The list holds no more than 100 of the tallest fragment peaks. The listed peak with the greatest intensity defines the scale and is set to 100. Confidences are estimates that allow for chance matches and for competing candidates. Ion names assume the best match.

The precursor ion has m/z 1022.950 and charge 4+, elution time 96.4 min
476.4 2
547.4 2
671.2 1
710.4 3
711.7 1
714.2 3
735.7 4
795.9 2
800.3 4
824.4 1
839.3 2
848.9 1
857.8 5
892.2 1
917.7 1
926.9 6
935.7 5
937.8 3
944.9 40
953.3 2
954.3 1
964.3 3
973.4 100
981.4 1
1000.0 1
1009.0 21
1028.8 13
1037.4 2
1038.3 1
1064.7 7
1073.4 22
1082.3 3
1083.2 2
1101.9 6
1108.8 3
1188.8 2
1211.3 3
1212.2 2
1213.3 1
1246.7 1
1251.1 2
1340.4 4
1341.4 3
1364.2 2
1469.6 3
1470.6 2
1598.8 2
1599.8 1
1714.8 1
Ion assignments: b3+ at 547.4; b6+ at 953.3; b6+ iso1 at 954.3; y20++ at 973.4; y22++ at 1064.7; b16++ at 1073.4; b7+ at 1082.3; b7+ iso1 at 1083.2; y23++ at 1108.8; b8+ at 1211.3; b8+ iso1 at 1212.2; b9+ at 1340.4; b9+ iso1 at 1341.4; b10+ at 1469.6; b10+ iso1 at 1470.6
Putative IDs: {"(tmt)-FVAYNEEEEEEDC(cam)SLAGPNSYPGSTGAAVGAHDAC(cam)R": 0.90}
Elemental formula: C168[13C]4H255N46[15N]O65S2 | Calculated mass: 4087.7639 Da | Intensity explained: 52% | Backbone bonds with an ion: 9 of 35 | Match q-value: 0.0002 | Source protein: Afadin (AFDN, P55196) | Residues: 1730-1765 | Organism: Homo sapiens | Neutral mass: 4087.771 Da

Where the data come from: The sample was obtained from Homo sapiens. Recorded for this sample: run type: fraction series; material: hiPSC-derived pancreatic endocrine cells and adult pancreatic islets (mixed in TMT pool); extract: basic pH reversed-phase peptide fraction. The protease used was trypsin. These are CID spectra acquired on Orbitrap Fusion. Expect fragment mass errors of up to 0.5 m/z.